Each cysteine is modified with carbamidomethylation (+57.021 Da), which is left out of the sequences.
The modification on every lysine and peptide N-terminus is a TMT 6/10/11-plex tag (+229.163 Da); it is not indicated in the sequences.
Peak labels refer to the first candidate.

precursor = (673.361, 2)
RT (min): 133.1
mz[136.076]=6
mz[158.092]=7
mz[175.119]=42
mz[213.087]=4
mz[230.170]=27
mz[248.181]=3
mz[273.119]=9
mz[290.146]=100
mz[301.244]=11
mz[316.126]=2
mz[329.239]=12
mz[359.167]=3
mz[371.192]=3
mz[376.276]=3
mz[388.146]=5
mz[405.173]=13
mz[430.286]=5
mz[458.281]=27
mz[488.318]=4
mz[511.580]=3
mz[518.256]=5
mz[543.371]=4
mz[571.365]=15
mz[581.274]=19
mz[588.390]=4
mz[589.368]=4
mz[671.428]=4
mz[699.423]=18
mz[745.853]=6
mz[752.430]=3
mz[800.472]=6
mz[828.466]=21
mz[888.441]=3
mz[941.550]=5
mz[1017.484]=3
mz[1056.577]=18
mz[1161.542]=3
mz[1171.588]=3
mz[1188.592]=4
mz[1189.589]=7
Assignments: 158.092 [y1-NH3], 175.119 [y1], 230.170 [intact tag], 273.119 [y2-NH3], 290.146 [y2], 301.244 [a1], 329.239 [b1], 371.192 [internal-ELQ], 388.146 [y3-NH3], 405.173 [y3], 430.286 [a2], 458.281 [b2], 518.256 [y4], 543.371 [a3], 571.365 [b3], 671.428 [a4], 699.423 [b4], 800.472 [a5], 828.466 [b5], 888.441 [y7], 941.550 [b6], 1017.484 [y8], 1056.577 [b7]
Proposed peptide: VELQELN[Deamidated]DR (confidence 99%)
Modified residues: deamidation on N7
Calculated monoisotopic mass: 1344.7088 Da
Matched intensity: 82%
Bonds covered: 8 of 8
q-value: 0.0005
Precursor neutral mass: 1344.707 Da

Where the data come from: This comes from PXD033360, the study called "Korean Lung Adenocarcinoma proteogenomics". Species of origin: Homo sapiens. Sample conditions: material: lung tissue; clinical group: never-smoker lung adenocarcinoma without EGFR or ALK alteration; extract: tryptic peptides, high-pH reversed-phase fraction, global proteome; fraction: 13. Enzymatic digestion was performed using trypsin. Note that the data were acquired on Q Exactive with HCD fragmentation.